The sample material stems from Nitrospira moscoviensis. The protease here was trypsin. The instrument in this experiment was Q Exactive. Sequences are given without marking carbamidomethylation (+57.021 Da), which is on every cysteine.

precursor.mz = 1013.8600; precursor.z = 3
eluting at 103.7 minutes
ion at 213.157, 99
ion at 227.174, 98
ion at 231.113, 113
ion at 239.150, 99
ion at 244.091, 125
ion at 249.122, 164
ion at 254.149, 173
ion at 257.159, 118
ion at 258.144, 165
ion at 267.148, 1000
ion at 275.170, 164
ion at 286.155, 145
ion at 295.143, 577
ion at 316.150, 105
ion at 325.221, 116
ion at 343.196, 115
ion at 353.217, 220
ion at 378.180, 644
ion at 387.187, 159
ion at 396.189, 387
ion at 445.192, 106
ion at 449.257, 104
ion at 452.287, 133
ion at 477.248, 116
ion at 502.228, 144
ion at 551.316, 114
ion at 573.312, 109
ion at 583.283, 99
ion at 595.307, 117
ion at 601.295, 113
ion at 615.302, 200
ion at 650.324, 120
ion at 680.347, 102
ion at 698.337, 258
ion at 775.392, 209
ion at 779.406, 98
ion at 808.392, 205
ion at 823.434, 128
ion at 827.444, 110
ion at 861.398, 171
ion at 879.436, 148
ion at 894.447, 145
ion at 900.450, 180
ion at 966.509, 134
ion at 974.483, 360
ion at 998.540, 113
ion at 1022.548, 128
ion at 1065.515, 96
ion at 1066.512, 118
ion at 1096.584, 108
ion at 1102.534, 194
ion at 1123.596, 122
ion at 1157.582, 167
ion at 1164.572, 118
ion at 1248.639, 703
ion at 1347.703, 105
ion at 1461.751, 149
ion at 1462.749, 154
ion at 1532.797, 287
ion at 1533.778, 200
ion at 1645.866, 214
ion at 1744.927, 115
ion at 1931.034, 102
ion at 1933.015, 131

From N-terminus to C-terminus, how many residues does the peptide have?
Residue count: 26.

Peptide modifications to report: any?
No reportable modification.

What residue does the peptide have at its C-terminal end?
K, lysine.

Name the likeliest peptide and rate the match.
FFTVADLSEVWVIANVPEKDVEYIQK
How sure: 0.99

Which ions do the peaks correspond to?
213.157 = internal VI, 231.113 = internal FT-H2O, 249.122 = internal FT, 257.159 = y(2)-H2O, 258.144 = y(2)-NH3, 267.148 = a(2), 275.170 = y(2), 286.155 = internal VW, 295.143 = b(2), 316.150 = internal DLS, 343.196 = internal KDV, 378.180 = b(3)-H2O, 387.187 = internal TVAD, 396.189 = b(3), 445.192 = internal DLSE, 477.248 = b(4)-H2O, 502.228 = internal SEVW, 551.316 = y(4), 680.347 = y(5), 823.434 = y(14)++, 894.447 = y(7), 1022.548 = y(8), 1123.596 = y(19)++, 1248.639 = y(10), 1347.703 = y(11), 1461.751 = y(12), 1462.749 = y(12) isotope, 1532.797 = y(13), 1645.866 = y(14), 1744.927 = y(15), 1931.034 = y(16)